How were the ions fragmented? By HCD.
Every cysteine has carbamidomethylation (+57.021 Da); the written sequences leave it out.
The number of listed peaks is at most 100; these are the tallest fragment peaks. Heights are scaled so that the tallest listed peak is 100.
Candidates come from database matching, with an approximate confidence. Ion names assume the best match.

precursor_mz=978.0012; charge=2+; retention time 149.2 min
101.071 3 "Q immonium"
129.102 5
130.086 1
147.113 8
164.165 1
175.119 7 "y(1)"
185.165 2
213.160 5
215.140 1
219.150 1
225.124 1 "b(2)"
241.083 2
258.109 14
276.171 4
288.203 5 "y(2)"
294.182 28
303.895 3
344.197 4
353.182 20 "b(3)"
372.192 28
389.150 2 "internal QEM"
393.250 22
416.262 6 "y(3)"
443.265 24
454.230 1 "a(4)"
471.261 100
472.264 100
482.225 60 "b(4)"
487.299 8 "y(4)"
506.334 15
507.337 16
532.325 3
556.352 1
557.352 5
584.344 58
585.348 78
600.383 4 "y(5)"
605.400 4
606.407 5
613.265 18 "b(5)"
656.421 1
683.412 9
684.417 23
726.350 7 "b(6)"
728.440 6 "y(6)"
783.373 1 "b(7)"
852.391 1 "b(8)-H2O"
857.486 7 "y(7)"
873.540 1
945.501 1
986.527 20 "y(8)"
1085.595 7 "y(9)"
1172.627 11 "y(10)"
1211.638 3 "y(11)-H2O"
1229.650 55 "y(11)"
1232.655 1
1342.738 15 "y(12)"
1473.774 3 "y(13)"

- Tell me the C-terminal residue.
  R (arginine).

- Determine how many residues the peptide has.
  17 residues long.

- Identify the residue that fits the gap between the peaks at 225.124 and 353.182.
  Peak-to-peak difference 128.058; matches glutamine (Q), residue mass 128.059.

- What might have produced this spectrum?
  (pyro)-QIQEMIGSVEEQLAQLR - secure

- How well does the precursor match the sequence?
  Theory gives m/z 977.9988; the error is then +2.5 ppm.